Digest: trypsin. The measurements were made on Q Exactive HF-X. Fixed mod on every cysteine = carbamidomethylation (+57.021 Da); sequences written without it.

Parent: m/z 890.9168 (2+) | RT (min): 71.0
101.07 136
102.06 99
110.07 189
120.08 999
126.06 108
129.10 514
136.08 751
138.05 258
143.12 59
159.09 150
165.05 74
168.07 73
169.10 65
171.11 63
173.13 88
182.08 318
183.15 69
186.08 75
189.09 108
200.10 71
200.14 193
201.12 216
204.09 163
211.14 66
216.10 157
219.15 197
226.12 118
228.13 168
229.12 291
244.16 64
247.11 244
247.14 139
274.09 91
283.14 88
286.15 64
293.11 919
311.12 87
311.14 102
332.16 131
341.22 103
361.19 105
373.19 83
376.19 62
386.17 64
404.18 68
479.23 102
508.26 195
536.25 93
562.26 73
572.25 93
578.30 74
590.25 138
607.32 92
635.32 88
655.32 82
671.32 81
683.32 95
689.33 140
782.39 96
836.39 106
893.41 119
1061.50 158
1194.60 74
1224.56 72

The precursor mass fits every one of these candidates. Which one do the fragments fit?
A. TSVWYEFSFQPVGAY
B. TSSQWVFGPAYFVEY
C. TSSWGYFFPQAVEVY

The answer is TSSQWVFGPAYFVEY, option B.

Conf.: 99%
Annotated peaks:
- 101.07: immonium Q
- 102.06: immonium E
- 120.08: immonium F
- 136.08: immonium Y
- 159.09: immonium W
- 169.10: internal PA
- 182.08: y1
- 189.09: b2
- 201.12: internal VE-CO
- 216.10: internal SQ
- 219.15: internal VF-CO
- 226.12: internal GPA
- 229.12: internal VE
- 247.14: internal VF
- 283.14: internal YF-CO
- 286.15: internal WV
- 293.11: y2-H2O
- 311.12: y2
- 311.14: internal YF
- 332.16: internal PAY
- 373.19: internal FGPA
- 376.19: internal FVE
- 386.17: b4-H2O
- 404.18: b4
- 479.23: internal PAYF
- 562.26: a5
- 572.25: b5-H2O
- 578.30: internal PAYFV
- 590.25: b5
- 671.32: b6-H2O
- 689.33: b6
- 836.39: b7
- 893.41: b8
- 1061.50: b10
- 1224.56: b11